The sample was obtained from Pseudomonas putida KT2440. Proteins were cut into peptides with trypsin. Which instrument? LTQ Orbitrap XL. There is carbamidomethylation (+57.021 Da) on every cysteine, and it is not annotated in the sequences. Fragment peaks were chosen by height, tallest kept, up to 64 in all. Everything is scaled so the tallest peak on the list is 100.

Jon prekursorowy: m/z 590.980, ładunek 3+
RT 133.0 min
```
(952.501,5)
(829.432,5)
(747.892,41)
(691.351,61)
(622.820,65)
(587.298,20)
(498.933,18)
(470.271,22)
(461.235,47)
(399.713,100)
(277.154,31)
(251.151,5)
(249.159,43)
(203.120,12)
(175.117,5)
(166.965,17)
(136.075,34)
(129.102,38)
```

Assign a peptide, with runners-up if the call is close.
IYLHAFLDGRDTPPR [0.99]

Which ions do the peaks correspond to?
136.075 = immonium Y, 175.117 = y1, 249.159 = a2, 251.151 = int(LH), 277.154 = b2, 399.713 = y7++, 461.235 = y12+++, 470.271 = y4, 498.933 = y13+++, 587.298 = y10++, 622.820 = y11++, 691.351 = y12++, 747.892 = y13++, 829.432 = y14++